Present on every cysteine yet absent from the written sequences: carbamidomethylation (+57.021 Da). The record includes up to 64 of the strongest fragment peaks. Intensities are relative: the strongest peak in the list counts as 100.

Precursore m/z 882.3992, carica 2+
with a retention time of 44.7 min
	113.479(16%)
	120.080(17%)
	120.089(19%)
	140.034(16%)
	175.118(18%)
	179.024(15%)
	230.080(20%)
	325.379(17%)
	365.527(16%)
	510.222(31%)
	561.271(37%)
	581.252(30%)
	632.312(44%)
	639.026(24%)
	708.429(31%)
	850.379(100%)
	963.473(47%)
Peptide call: [-17.0265]-QLTDSASDISMAGQNSR (good, 90%)
Precursor mass error: +2.6 ppm | Share of listed intensity explained: 62% | Species: Apis mellifera | Measured neutral mass: 1762.784 Da
Annotation:
y1	175.12
y5	561.27
y6	632.31
y8	850.38
y9	963.47
b5-H2O	510.22
b6-H2O	581.25

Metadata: The sample derives from Apis mellifera. Nurse bee antennae homogenized in liquid nitrogen, urea/thiourea/CHAPS lysis, trypsin digestion, high pH reversed-phase fractionation into 7 fractions; nano-LC-MS/MS on Q Exactive HF with EASY-nLC 1200; label-free quantification in PEAKS. Cleaved with trypsin.